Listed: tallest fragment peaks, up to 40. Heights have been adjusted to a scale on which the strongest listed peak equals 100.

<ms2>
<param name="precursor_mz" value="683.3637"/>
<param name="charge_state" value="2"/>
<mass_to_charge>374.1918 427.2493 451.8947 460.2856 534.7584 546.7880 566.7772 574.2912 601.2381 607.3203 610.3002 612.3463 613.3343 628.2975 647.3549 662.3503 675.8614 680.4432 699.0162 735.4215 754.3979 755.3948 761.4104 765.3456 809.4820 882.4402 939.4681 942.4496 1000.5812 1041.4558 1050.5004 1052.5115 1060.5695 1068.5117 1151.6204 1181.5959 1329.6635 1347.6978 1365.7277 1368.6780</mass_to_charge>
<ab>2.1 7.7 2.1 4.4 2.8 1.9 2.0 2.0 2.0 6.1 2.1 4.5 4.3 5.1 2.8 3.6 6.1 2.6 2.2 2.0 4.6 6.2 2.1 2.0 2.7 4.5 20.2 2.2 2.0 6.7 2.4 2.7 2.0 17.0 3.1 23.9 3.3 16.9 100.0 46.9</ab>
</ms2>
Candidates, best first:
1) ALIEGQFM[+15.9949]AK[+86.0368]R: 90%
PTMs: oxidation on M8 and hydroxyisobutyrylation on K10
Intensity explained: 28%
Protein: Xylulose kinase (Xylb, Q3TNA1)
Position in protein: 425-435
Species: Mus musculus
Neutral mass: 1364.713 Da
Residues whose order the peaks leave open: A1-L2, A9-R11
Annotation: 427.2493 (b4), 460.2856 (y3), 534.7584 (y8(2+)), 607.3203 (y4), 754.3979 (y5), 882.4402 (y6), 939.4681 (y7), 1050.5004 (y8-H2O), 1068.5117 (y8), 1181.5959 (y9)

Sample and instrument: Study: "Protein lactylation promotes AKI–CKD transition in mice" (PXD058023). The sample was obtained from Mus musculus. Experimental condition: material: kidney. The proteins had been digested by trypsin. Instrument for these spectra: timsTOF Pro. The peak lists were processed by MaxQuant, which moves fragments of known charge to their 1+ m/z.